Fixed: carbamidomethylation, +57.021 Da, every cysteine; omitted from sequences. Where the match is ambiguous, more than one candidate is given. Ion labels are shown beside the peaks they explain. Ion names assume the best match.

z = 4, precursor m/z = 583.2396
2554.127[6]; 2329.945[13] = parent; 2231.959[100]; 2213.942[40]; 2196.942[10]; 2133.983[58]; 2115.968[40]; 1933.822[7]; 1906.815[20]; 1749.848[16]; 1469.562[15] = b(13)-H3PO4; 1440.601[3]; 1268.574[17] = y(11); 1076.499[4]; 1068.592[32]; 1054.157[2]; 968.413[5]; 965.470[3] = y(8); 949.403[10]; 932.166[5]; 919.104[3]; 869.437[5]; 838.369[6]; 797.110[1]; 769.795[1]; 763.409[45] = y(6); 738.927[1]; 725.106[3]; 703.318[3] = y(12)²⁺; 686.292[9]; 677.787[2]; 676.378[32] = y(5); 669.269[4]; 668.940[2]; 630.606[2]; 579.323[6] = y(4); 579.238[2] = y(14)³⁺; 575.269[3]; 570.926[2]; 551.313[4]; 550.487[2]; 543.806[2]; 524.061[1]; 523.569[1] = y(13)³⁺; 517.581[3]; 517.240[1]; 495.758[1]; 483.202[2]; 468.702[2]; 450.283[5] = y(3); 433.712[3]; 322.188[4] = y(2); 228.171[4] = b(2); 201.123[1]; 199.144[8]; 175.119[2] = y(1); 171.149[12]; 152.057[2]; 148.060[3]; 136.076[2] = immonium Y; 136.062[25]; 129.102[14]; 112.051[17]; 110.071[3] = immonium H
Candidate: KVS[Phospho]EAS[Phospho]YHTSDSDSPEKFR, probability 55%; alternatively KVS[Phospho]EASY[Phospho]HTSDSDSPEKFR, probability 15%; alternatively KVSEAS[Phospho]Y[Phospho]HTSDSDSPEKFR, probability 15%
Same sequence; the site is what is uncertain.
Organism: Exaiptasia diaphana; Precursor neutral mass: 2328.929 Da

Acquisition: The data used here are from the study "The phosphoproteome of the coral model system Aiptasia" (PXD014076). Species sampled: Exaiptasia diaphana. Proteins were digested with trypsin. The peak lists were processed by MaxQuant, which moves fragments of known charge to their 1+ m/z.